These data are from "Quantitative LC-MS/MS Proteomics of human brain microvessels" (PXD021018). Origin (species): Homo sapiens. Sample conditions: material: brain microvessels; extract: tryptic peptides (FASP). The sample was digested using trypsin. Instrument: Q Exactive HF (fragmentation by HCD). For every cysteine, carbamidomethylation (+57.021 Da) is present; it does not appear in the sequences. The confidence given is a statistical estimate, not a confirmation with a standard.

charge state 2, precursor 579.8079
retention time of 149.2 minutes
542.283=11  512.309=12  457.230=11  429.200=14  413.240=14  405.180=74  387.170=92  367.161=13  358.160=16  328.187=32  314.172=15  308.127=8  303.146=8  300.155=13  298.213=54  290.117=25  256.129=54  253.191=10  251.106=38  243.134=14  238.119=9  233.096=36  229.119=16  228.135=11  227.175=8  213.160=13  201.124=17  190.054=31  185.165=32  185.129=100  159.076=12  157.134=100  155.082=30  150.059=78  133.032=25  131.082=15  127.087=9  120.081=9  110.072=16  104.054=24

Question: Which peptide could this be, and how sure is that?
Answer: AILVDLEPGTM
P(correct): 99%

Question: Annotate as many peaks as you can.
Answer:
150.059  y1+
251.106  y2+
308.127  y3+
405.180  y4+
185.129  b2+
298.213  b3+
512.309  b5+
233.096  y2-H2O+
290.117  y3-H2O+
387.170  y4-H2O+
157.134  a2+
127.087  internal PG-CO
131.082  internal GT-CO
155.082  internal PG
159.076  internal GT
185.165  internal LV-CO
201.124  internal DL-CO
213.160  internal LV
227.175  internal IL
229.119  internal DL
238.119  internal PGT-H2O
243.134  internal LE
256.129  internal PGT
328.187  internal LVD
358.160  internal DLE
457.230  internal VDLE
104.054  immonium M

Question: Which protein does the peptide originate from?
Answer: Tubulin beta-3 chain (TUBB3, Q13509), residues 63 to 73; it is shared, with other genes numbering 3.

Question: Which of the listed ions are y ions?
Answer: y1, y2, y3 and y4.

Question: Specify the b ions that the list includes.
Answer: b2, b3 and b5.